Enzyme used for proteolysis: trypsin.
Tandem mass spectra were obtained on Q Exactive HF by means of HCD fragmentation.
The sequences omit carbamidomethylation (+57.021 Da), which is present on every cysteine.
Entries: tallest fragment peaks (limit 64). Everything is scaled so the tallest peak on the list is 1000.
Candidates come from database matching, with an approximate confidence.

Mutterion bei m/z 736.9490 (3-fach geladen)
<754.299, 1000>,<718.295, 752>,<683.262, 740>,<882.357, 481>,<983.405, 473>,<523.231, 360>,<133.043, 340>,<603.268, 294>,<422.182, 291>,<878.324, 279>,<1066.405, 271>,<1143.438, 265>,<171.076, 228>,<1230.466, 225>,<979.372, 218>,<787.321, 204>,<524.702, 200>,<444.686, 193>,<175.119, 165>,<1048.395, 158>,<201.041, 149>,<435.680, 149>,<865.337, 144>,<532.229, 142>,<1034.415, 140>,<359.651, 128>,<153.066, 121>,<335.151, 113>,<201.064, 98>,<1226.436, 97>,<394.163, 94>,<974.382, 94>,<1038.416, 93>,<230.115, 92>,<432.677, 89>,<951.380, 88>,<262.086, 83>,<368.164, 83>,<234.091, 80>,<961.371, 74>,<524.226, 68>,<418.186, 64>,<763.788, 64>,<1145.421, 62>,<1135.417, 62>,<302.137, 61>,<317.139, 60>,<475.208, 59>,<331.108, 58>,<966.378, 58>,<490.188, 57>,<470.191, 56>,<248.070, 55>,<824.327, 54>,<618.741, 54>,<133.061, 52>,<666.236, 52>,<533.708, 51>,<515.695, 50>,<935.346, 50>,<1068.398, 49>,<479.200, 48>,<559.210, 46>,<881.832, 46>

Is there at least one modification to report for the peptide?
No modification to report.

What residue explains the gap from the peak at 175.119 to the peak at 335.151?
The two peaks differ by 160.032; this matches cysteine (C) with carbamidomethylation, residue mass 160.031.

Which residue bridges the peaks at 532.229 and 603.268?
Observed difference: 71.039. Matching residue: alanine (A). Residue mass: 71.037.

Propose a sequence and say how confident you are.
RCTGGADCTSCTQACTSCR (0.99)

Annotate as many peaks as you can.
175.119 → y1
335.151 → y2
422.182 → y3
523.231 → y4
683.262 → y5
754.299 → y6
882.357 → y7
983.405 → y8
1143.438 → y9
1230.466 → y10
317.139 → b2
418.186 → b3
475.208 → b4
532.229 → b5
603.268 → b6
302.137 → b6 2+
718.295 → b7
359.651 → b7 2+
878.324 → b8
979.372 → b9
490.188 → b9 2+
1066.405 → b10
533.708 → b10 2+
1226.436 → b11
763.788 → b14 2+
666.236 → y5-NH3
865.337 → y7-NH3
432.677 → y7-H2O 2+
966.378 → y8-NH3
961.371 → b9-H2O
1048.395 → b10-H2O
524.702 → b10-H2O 2+
951.380 → a9
1038.416 → a10
230.115 → internal-TQ
234.091 → internal-CT-CO
248.070 → internal-SC
262.086 → internal-CT
133.043 → immonium C(cam)